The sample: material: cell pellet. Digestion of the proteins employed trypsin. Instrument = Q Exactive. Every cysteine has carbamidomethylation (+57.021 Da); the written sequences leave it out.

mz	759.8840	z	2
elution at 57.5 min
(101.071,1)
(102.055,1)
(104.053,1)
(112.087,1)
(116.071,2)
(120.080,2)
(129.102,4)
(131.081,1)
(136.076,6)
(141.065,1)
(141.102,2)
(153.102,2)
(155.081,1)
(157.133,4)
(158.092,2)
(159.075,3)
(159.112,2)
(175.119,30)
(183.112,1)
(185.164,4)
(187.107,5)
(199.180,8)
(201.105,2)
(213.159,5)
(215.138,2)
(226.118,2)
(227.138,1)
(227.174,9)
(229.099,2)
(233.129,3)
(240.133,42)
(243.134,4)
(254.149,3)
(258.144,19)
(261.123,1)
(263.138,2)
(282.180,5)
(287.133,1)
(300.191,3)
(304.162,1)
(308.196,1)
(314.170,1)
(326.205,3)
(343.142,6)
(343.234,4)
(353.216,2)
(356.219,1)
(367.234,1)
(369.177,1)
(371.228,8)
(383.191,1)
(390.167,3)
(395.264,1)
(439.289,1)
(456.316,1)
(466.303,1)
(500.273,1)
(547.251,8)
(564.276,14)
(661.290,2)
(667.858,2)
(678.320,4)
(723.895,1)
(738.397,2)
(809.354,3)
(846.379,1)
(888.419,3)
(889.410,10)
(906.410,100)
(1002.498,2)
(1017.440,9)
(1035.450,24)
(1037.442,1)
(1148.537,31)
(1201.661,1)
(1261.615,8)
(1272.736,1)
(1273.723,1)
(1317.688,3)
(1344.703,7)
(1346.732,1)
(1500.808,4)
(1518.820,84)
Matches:
1. ASVLLEPMNPYER, near certain, 99%
Mods: none; Molecular formula: C67H107N17O21S; Precursor error: -0.9 ppm; Bonds covered: 10 of 12; Protein: RNA-binding protein KhpB (khpB, A0AA87TFL8); Position in protein: 181-193
Peak identities:
y7: 906.410
b3-H2O: 240.133
y9: 1148.537
y1: 175.119
y8: 1035.450
b3: 258.144
y4: 564.276
y8-H2O: 1017.440
int. LL: 227.174
y4-NH3: 547.251
y10: 1261.615
b4: 371.228
int. LL-CO: 199.180
imm. Y: 136.076
int. PMN: 343.142
int. VL: 213.159
int. SVL-H2O: 282.180
int. SV: 187.107
y5: 678.320
int. VL-CO: 185.164
a4: 343.234
int. LE: 243.134
int. SVL: 300.191
b2: 159.075
int. PYE: 390.167
int. PY-CO: 233.129
y6: 809.354
int. PM-CO: 201.105
int. PM: 229.099
int. LE-CO: 215.138
b4-H2O: 353.216
y5-NH3: 661.290
y1-NH3: 158.092
int. SV-CO: 159.112
imm. E: 102.055
y2: 304.162
imm. M: 104.053
int. PY: 261.123
imm. R-NH3: 112.087
b2-H2O: 141.065
b5-H2O: 466.303
a2: 131.081
int. LLE: 356.219
y2-NH3: 287.133